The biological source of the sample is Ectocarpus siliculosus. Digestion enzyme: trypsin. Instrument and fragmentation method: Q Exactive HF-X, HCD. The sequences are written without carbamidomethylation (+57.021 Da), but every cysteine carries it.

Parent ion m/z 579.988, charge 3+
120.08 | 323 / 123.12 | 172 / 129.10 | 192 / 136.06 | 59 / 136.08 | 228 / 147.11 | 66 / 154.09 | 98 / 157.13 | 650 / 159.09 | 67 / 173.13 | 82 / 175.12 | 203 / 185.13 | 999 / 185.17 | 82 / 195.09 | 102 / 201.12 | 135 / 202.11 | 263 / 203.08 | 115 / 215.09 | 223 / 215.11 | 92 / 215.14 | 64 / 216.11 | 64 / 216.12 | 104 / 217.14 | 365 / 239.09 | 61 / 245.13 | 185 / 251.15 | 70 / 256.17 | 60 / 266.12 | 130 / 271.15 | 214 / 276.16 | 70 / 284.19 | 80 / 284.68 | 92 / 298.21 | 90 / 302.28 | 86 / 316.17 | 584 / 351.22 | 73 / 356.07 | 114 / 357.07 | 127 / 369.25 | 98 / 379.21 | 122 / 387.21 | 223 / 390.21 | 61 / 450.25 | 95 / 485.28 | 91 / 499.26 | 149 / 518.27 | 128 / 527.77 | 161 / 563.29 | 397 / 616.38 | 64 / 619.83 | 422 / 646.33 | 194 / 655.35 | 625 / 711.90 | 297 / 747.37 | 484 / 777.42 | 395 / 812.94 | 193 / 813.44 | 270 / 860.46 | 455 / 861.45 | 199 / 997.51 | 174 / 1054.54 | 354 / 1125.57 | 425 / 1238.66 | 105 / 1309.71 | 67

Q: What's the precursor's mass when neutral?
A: 1736.942 Da = 3 × (m/z − 1.00728).

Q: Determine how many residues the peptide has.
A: It contains 16 residues.

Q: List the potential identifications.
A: IAMLAIAGHLTQQNTR - confident

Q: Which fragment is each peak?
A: y1 (175.12); y2 (276.16); y3 (390.21); y4 (518.27); y5 (646.33); y6 (747.37); y7 (860.46); y8 (997.51); y8(2+) (499.26); y9 (1054.54); y9(2+) (527.77); y10 (1125.57); y10(2+) (563.29); y11 (1238.66); y11(2+) (619.83); y12 (1309.71); y12(2+) (655.35); y13(2+) (711.90); y14(2+) (777.42); y15(2+) (812.94); b2 (185.13); b3 (316.17); a2 (157.13); internal-GH (195.09); internal-AM (203.08); internal-LT (215.14); internal-ML-CO (217.14); internal-ML (245.13); internal-HL (251.15); internal-AIA (256.17); internal-AGH (266.12); internal-LAI (298.21); internal-LAIA (369.25); internal-IAGH (379.21); internal-AMLA (387.21); y15(2+) M+1 (813.44)

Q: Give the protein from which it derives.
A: Light harvesting complex protein (LHCP48, D8LNK6), residues 82 to 97 (not unique: other genes encoding it, 13).

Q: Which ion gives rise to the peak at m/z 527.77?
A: The signal at m/z 527.77 corresponds to y9(2+), namely the last 9 residues (GHLTQQNTR), charge 2+.

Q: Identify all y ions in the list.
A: y1, y2, y3, y4, y5, y6, y7, y8, y9, y10, y11, y12, y13, y14 and y15.

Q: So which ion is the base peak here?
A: m/z 185.13 is b2: the first 2 residues (IA), charge 1+.